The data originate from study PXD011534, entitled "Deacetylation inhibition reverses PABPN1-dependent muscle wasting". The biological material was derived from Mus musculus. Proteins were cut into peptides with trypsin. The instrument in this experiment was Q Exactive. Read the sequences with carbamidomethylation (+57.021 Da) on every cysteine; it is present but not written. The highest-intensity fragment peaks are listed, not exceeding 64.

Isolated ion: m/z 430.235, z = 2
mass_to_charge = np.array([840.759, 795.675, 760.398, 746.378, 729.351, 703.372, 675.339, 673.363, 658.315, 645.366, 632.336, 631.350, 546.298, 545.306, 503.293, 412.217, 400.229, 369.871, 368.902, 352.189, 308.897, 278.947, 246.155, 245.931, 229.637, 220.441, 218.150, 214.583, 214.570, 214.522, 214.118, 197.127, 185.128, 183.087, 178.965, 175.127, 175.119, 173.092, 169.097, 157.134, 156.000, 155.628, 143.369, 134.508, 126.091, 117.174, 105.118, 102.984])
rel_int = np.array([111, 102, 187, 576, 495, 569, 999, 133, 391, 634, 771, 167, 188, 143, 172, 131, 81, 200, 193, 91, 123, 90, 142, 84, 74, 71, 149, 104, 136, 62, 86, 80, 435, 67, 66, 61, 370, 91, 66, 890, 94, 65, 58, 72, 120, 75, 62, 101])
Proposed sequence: LAEEK(carb)AR [fairly high, 90%]
PTMs: carbamylation on K5; Elemental formula: C35H62N12O13; Calculated monoisotopic mass: 858.4559 Da; Intensity explained: 45%; Backbone bonds with an ion: 5 of 6; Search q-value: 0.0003; Neutral mass: 858.455 Da; Order not shown by the fragments: E4-K5
Labelled peaks: 675.339 -> y5 | 157.134 -> a2 | 746.378 -> y6 | 729.351 -> y6-NH3 | 185.128 -> b2 | 658.315 -> y5-NH3 | 175.119 -> y1 | 546.298 -> y4 | 246.155 -> y2 | 400.229 -> y3-NH3